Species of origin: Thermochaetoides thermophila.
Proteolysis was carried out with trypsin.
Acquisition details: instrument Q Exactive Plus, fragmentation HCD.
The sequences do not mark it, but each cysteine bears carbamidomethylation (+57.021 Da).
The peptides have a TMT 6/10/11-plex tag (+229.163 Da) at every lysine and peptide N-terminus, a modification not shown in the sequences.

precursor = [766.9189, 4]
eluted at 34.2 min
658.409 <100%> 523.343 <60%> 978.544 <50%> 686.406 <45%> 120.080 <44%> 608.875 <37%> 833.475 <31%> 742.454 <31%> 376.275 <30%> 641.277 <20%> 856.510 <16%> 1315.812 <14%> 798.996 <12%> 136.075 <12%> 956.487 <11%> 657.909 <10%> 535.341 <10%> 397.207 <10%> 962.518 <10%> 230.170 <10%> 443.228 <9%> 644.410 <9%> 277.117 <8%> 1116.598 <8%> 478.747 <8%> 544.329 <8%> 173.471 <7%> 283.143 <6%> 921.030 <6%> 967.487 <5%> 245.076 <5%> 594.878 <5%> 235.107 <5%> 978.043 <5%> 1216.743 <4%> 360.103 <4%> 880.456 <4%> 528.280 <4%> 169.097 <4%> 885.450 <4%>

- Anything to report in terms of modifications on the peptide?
  No.

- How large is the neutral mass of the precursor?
  It is 3063.646 Da, since (m/z − 1.00728) × 4 gives that value.

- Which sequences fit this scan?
  GQKPVTFVPALDEDFEFYFK
Confidence: 99%

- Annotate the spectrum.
  658.409 → b8^2
523.343 → y2
978.544 → b14^2
686.406 → y3
120.080 → imm(F)
608.875 → b7^2
833.475 → y4
742.454 → b10^2
376.275 → y1
641.277 → PALDED internal
856.510 → b12^2
1315.812 → b8
798.996 → b11^2
136.075 → imm(Y)
535.341 → b6^2
397.207 → PALD internal
962.518 → y5
230.170 → tag ion
277.117 → FE internal
1116.598 → b16^2
921.030 → b13^2
245.076 → DE internal
1216.743 → b7
360.103 → DED internal
169.097 → PA internal

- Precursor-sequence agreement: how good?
  Theoretical m/z 766.9214; mass error -3.3 ppm.

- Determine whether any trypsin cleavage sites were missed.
  No missed cleavages.

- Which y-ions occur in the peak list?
  y1, y2, y3, y4 and y5.

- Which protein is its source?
  Fatty acid synthase subunit beta (CTHT_0037750, G0S867, Chaetomium thermophilum), residues 1025 to 1044.